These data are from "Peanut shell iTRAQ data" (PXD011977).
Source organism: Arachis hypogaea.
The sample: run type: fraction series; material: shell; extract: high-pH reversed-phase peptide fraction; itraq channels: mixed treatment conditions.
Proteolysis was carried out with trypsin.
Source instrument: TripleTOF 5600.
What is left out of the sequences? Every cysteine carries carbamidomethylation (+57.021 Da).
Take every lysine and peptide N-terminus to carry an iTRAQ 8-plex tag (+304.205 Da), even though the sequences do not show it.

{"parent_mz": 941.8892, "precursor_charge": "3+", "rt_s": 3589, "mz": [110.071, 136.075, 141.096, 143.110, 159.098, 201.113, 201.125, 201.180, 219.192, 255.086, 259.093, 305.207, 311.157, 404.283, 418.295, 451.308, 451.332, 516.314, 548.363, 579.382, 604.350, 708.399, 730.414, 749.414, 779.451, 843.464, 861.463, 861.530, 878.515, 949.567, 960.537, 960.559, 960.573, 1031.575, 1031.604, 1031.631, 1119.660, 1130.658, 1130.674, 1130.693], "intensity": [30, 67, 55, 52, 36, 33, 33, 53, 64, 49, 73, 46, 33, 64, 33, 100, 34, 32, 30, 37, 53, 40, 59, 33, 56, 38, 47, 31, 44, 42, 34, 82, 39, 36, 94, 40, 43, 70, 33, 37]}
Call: VEAGSIVAVFGLGTVGLAVAEGAK (90%)
Modifications: only the fixed ones; Error: +3.2 ppm; Intensity explained: 30%; Neutral mass: 2822.646 Da; Residues whose order the peaks leave open: E2-A3, G4-V7, F10-V15, G16-L17, A20-E21, G22-K24
Interpreted peaks: 404.283 = b1 | 579.382 = y3 | 604.350 = b3 | 730.414 = b5-H2O | 779.451 = y5 | 878.515 = y6 | 949.567 = y7 | 960.573 = b7 | 1031.604 = b8 | 1119.660 = y9 | 1130.674 = b9